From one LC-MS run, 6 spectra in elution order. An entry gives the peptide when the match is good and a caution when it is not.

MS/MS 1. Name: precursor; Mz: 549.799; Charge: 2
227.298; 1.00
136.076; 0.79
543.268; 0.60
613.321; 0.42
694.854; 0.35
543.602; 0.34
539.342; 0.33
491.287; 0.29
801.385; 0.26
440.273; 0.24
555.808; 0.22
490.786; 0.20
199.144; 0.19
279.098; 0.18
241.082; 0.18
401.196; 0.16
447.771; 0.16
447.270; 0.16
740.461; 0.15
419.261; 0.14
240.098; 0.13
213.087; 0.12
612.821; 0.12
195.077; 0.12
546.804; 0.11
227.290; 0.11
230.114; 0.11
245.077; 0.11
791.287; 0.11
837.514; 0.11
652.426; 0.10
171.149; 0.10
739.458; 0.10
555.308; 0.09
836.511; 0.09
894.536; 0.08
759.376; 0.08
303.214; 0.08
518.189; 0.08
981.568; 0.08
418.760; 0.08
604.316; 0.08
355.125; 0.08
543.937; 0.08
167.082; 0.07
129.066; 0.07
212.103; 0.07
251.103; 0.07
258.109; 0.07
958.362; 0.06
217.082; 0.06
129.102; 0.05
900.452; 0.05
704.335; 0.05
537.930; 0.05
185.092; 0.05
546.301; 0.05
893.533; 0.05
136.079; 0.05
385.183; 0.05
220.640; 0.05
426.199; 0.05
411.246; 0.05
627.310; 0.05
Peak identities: 704.34 -> y6 | 801.39 -> y7 +P | 401.20 -> y7^2 | 900.45 -> y8 +V | 199.14 -> b2 +VV | 171.15 -> a2
Leading candidate: VVVPSGQEQR (0.60) or another sequence or form (0.40)
Measured neutral mass: 1097.583 Da

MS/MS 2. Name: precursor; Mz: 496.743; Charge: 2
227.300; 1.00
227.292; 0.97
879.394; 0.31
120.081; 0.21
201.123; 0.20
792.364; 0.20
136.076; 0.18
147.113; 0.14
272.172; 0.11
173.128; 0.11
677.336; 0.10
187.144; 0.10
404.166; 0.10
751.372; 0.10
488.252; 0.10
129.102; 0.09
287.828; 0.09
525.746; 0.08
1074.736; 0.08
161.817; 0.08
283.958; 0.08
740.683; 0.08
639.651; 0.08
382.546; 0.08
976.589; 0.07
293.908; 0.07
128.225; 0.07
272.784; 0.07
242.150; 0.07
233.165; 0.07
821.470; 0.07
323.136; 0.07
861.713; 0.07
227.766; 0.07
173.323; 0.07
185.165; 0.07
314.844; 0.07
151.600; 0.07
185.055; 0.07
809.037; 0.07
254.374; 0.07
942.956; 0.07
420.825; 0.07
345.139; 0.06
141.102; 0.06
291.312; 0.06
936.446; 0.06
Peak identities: 272.17 -> y2 +PR | 677.34 -> y5 +SW[+3.9949]Q | 792.36 -> y6 +D | 879.39 -> y7 +S | 201.12 -> b2 +LS | 173.13 -> a2
Leading candidate: LSDSW[+3.9949]QPR (0.85) or another sequence or form (0.15)
Formula: C42H65N13O15 | Share of listed intensity explained: 17% | Backbone bonds with an ion: 4 of 7 | Measured neutral mass: 991.471 Da | Order not shown by the fragments: S4-Q6, P7-R8

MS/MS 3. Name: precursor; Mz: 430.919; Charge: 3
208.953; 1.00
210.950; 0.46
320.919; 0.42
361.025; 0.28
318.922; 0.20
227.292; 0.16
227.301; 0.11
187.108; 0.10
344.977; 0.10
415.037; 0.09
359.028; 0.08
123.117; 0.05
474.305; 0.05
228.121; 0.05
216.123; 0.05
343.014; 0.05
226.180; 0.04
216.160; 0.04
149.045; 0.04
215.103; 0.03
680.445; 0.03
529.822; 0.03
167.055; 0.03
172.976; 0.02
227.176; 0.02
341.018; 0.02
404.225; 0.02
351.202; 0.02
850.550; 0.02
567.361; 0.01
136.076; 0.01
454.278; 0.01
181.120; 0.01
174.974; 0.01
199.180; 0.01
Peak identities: 454.28 -> y4 | 567.36 -> y5 +L | 680.45 -> y6 +L | 850.55 -> y8 +GI | 474.31 -> y9^2 +P | 215.10 -> b2 +DV | 529.82 -> y10-H2O^2 | 187.11 -> a2
Leading candidate: DVEPGILLHGLK (0.90)
Formula: C59H99N15O17 | Share of listed intensity explained: 8% | Backbone bonds with an ion: 6 of 11 | Measured neutral mass: 1289.735 Da | Order not shown by the fragments: D1-V2, G5-I6, H9-K12

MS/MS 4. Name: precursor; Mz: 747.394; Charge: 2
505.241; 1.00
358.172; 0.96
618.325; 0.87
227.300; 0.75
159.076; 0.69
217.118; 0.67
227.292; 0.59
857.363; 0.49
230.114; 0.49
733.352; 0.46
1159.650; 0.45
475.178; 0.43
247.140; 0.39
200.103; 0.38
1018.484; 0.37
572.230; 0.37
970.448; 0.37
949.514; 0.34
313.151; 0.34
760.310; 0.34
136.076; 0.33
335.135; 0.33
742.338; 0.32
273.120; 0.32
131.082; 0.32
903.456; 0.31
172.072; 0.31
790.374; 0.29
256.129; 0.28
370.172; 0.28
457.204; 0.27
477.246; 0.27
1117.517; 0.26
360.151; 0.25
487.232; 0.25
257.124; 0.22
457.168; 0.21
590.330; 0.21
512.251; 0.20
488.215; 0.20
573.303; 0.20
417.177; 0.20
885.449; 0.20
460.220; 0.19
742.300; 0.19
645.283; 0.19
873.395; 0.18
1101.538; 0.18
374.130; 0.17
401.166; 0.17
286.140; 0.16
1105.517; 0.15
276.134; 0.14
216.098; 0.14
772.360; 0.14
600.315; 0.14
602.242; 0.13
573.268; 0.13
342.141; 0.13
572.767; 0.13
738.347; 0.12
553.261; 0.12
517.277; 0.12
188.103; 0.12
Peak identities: no ion series assigned
Leading candidate: none found
Measured neutral mass: 1492.773 Da

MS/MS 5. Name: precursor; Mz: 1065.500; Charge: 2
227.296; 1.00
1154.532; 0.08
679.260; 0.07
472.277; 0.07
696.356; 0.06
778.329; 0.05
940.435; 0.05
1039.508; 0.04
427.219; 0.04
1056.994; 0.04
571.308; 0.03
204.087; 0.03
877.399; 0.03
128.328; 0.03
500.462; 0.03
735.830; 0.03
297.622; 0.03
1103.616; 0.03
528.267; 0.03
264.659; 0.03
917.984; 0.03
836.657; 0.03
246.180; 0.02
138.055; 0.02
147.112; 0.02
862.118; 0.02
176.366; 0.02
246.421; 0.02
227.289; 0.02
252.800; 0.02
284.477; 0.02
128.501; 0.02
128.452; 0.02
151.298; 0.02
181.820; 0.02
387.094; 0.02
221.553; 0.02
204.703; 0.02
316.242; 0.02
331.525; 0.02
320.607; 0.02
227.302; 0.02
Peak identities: 147.11 -> y1 +K | 246.18 -> y2 +V | 472.28 -> y4 +PE | 940.44 -> y8 | 1039.51 -> y9 +V | 1154.53 -> y10 +D | 427.22 -> b4 | 528.27 -> b5 +T | 679.26 -> b6 +C[+47.9847] | 778.33 -> b7 +V | 877.40 -> b8 +V | 1056.99 -> p-NH3^2
Leading candidate: TPEVTC[+47.9847]VVVDVSHEDPEVK (0.90)
Formula: C89H144N22O36S | Share of listed intensity explained: 24% | Backbone bonds with an ion: 11 of 18 | Measured neutral mass: 2128.985 Da | Order not shown by the fragments: T1-V4, S12-D15, P16-E17

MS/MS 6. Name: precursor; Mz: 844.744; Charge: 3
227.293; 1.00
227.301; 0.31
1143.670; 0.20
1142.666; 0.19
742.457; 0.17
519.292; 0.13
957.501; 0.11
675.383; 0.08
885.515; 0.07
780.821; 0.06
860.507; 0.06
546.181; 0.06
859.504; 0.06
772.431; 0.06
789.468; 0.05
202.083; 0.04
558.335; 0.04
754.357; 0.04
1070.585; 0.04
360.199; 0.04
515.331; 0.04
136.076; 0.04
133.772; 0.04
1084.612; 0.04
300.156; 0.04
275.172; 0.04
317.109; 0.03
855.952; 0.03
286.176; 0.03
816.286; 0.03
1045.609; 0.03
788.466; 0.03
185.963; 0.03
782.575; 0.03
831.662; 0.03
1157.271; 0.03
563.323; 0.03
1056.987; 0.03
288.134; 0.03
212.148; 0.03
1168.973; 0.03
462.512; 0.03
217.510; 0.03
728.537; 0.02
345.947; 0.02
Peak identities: 275.17 -> y3 +AGK | 519.29 -> y5 +PF | 675.38 -> y7 +GV | 788.47 -> y8 +I | 859.50 -> y9 +A | 754.36 -> b7 | 780.82 -> b14^2 | 1070.59 -> y11-NH3 | 136.08 -> imm(Y) | 860.51 -> y9 13C
Leading candidate: M[+15.9949]AHLGDLNQDGYNDIAIGVPFAGK (0.85) or another sequence or form (0.15)
Formula: C111H170N30O36S | Share of listed intensity explained: 16% | Backbone bonds with an ion: 7 of 23 | Measured neutral mass: 2531.210 Da | Order not shown by the fragments: M1-L7, N8-D14, G18-V19, P20-F21, A22-K24

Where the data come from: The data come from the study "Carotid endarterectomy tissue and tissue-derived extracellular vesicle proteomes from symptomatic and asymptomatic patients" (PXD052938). The biological source of the sample is Homo sapiens. Proteolytic enzyme: trypsin. MS/MS on Orbitrap Exploris 480, fragmentation by HCD.